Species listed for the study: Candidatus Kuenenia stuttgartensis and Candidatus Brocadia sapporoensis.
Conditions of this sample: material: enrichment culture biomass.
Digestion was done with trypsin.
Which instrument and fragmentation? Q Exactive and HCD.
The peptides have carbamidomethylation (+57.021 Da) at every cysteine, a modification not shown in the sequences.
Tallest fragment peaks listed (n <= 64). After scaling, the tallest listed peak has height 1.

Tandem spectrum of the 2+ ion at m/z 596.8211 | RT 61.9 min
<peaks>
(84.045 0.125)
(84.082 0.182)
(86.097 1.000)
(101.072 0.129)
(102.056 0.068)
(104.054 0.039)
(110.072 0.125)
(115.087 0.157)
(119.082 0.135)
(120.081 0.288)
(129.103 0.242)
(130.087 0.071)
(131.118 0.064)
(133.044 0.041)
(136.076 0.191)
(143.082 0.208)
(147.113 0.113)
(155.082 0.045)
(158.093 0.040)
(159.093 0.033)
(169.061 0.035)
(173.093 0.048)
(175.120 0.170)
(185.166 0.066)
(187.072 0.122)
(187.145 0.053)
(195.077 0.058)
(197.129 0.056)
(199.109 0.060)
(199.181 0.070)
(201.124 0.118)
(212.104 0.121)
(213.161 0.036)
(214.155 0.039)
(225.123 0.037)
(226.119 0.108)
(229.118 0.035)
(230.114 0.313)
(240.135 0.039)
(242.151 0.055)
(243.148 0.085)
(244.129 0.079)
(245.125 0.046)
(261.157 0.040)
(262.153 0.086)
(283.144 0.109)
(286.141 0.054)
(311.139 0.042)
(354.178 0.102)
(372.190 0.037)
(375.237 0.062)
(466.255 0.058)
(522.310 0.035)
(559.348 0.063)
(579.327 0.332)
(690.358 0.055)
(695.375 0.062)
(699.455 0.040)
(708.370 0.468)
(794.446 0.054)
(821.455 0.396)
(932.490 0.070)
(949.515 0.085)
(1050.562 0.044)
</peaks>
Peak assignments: 84.05 [imm. E-H2O]; 86.10 [imm. L/I]; 101.07 [imm. Q]; 102.06 [imm. E]; 115.09 [a2]; 120.08 [imm. F]; 143.08 [b2]; 155.08 [internal AT-H2O]; 158.09 [y1-NH3]; 169.06 [internal EG-H2O]; 173.09 [internal AT]; 175.12 [y1]; 187.07 [internal EG]; 201.12 [internal LS]; 212.10 [internal TQ-H2O]; 214.16 [internal QI-CO]; 226.12 [b3-H2O]; 230.11 [internal TQ]; 242.15 [internal QI]; 244.13 [b3]; 245.13 [y2-NH3]; 262.15 [y2]; 354.18 [b4-H2O]; 372.19 [b4]; 375.24 [y3]; 466.26 [y8-H2O²⁺]; 522.31 [y4]; 579.33 [y5]; 690.36 [y6-H2O]; 708.37 [y6]; 821.46 [y7]; 932.49 [y8-NH3]; 949.52 [y8]; 1050.56 [y9]
Candidate: AATQIEGFLSR [99%]
Modifications: none; Molecular formula: C52H85N15O17; Theoretical neutral mass: 1191.6248 Da; Share of listed intensity explained: 69%; Bonds covered: 9 of 10; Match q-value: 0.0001; Protein: LemA family protein (KsCSTR_42050, Q1PXH0); Residues: 94-104; Species: Kuenenia stuttgartiensis